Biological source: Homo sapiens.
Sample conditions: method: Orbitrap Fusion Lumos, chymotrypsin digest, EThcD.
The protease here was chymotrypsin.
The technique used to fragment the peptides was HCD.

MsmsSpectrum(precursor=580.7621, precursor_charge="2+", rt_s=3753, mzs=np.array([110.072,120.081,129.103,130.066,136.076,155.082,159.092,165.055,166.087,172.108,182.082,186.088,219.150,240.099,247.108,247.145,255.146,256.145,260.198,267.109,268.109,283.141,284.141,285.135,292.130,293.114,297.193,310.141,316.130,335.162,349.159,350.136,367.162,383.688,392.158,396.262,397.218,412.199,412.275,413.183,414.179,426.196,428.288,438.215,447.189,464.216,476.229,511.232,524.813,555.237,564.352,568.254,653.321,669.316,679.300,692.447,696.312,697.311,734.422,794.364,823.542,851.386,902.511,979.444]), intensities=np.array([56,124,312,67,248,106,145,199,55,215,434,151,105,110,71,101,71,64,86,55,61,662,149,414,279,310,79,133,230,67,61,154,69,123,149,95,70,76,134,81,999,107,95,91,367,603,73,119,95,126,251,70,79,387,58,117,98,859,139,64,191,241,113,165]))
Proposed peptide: FHEPWPGQY 0.99
Molecular formula: C57H69N13O14; Calculated monoisotopic mass: 1159.5087 Da; Error: +0.8 ppm; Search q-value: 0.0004; Protein match: Beta-galactosidase (GLB1, P16278); Residues: 88-96; Organism: Homo sapiens; Peptide ends: one end was not made by the enzyme
Peak identities:
  182.082 y_1
  310.141 y_2
  367.162 y_3
  464.216 y_4
  285.135 b_2
  414.179 b_3
  511.232 b_4
  697.311 b_5
  349.159 b_5^2+
  794.364 b_6
  851.386 b_7
  426.196 b_7^2+
  979.444 b_8
  292.130 y_2-H2O
  293.114 y_2-NH3
  350.136 y_3-NH3
  447.189 y_4-NH3
  679.300 b_5-H2O
  669.316 a_5
  155.082 int(PG)
  186.088 int(GQ)
  256.145 int(PW-CO)
  267.109 int(HE)
  283.141 int(PGQ)
  284.141 int(PW)
  413.183 int(EPW)
  438.215 int(PWPG)
  110.072 imm(H)
  120.081 imm(F)
  136.076 imm(Y)
  159.092 imm(W)